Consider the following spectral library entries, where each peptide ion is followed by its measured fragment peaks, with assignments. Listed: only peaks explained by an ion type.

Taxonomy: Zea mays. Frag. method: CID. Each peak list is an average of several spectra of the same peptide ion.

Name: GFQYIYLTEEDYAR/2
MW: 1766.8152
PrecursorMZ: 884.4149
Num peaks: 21
333.150 55 b3
405.206 9 QYI internal
409.212 10 y3
468.216 19 a4
496.211 80 b4
524.239 12 y4
581.299 33 a5
592.268 8 b5-NH3
609.294 66 b5
653.280 23 y5
744.361 10 a6
772.356 39 b6
782.321 43 y6
875.402 11 precursor-H2O 2+
875.898 12 precursor-NH3 2+
986.489 10 b8
996.449 68 y8
1141.502 5 y9-H2O
1159.512 100 y9
1272.594 27 y10
1435.660 11 y11
How sure: 0.99

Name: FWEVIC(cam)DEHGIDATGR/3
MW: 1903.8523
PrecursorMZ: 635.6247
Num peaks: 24
306.154 21 a2
316.122 4 WE internal
334.149 21 b2
404.218 7 y4
415.188 4 WEV internal
463.190 18 b3
478.227 4 y9 2+
519.244 8 y5
535.737 5 y10 2+
562.255 7 b4
586.594 5 y15 3+
586.928 7 y15 3+ isotope
615.752 29 y11 2+
632.327 4 y6
672.294 47 y12 2+
689.348 23 y7
721.828 46 y13 2+
777.342 18 y14-H2O 2+
786.348 100 y14 2+
826.405 10 y8
879.386 16 y15 2+
955.447 6 y9
1070.473 7 y10
1230.501 6 y11
How sure: 0.99

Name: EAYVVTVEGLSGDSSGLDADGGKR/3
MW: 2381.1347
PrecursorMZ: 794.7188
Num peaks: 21
136.076 46 Y immonium
201.089 16 b2
346.141 30 b3-H2O
364.153 77 b3
435.227 11 a4
445.211 35 b4-H2O
463.223 25 b4
603.327 62 y6
645.328 10 b6-H2O
718.353 39 y7
746.357 11 y16 2+
810.881 13 y17 2+
860.410 17 y18 2+
888.461 42 y9
910.934 54 y19 2+
960.476 35 y20 2+
975.490 22 y10
1062.525 59 y11
1234.576 51 y13
1321.599 100 y14
1491.698 9 y16
How sure: 0.99